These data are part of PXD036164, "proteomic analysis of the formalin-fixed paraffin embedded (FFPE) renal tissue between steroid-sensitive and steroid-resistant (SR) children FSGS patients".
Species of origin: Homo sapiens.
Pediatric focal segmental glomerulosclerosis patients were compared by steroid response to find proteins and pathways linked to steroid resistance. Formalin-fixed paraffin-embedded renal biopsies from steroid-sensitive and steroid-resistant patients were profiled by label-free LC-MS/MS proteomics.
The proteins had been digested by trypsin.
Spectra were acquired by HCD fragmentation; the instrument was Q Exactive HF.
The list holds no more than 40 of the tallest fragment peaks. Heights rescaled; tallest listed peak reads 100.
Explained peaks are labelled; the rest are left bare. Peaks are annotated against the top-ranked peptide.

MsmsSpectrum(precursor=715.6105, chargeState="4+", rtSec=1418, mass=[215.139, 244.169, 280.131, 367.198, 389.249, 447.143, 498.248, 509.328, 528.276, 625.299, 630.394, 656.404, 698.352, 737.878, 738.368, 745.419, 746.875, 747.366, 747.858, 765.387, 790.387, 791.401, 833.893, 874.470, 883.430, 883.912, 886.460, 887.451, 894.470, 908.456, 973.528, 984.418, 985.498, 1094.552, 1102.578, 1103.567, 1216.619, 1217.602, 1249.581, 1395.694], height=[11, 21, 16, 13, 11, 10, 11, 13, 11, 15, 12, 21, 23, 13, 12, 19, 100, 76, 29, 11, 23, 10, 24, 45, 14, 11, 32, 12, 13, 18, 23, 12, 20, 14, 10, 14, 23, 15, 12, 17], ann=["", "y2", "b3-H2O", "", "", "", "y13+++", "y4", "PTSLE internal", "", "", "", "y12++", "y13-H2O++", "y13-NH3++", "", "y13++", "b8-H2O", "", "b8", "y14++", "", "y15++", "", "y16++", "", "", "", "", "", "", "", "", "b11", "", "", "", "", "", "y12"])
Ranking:
* EAPAPTPTSLEVSSPPDTTEEVDHKPK: 90%
Mods: none
Chemical formula: C123H195N31O47
Calculated mass: 2858.3822 Da
Mass error: +10.7 ppm
Intensity explained: 49%
Backbone bonds with an ion: 8 of 26
Species: Homo sapiens
Neutral mass: 2858.413 Da